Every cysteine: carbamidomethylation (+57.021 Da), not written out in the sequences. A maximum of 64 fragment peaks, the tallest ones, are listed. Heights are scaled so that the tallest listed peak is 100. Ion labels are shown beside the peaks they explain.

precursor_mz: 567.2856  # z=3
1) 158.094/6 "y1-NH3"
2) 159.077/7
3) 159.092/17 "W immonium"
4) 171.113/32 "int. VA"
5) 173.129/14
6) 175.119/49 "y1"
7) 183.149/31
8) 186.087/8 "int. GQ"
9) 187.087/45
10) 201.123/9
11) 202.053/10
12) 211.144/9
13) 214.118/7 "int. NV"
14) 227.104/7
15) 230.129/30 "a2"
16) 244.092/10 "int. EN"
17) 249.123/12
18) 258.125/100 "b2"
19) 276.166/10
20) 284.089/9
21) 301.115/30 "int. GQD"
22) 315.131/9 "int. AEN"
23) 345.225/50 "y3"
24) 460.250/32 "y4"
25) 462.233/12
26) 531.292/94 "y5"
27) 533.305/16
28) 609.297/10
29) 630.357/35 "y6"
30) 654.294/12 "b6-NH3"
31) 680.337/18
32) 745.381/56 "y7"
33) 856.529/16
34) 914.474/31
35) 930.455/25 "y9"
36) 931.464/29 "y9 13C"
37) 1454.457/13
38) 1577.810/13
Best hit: AWVAENVGQDVADAVR
Assignment confidence: confident, 99%
Close rivals: none
PTMs: none
Elemental formula: C73H114N22O25
Theoretical neutral mass: 1698.8325 Da
Explained intensity: 68%
Bonds covered: 8 of 15
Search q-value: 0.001
Protein match: Triosephosphate isomerase (TPI2, B5YLS7)
Position in protein: 216-231
Neutral mass: 1698.835 Da
Residues the ladder does not order: A1-W2, V3-V7, G8-Q9, A14-V15

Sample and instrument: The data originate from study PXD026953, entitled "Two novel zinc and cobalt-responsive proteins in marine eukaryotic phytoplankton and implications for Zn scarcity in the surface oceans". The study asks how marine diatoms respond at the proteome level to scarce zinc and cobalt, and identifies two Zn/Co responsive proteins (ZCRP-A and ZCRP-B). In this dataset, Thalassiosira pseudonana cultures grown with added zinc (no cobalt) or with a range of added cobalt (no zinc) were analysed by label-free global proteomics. The sample: organism: Thalassiosira pseudonana; strain: CCMP1335; material: whole cells; treatment: cobalt added (no zinc); time: log phase; medium: EDTA-buffered trace metal seawater medium. The proteins were cleaved with trypsin. MS/MS acquired on Q Exactive.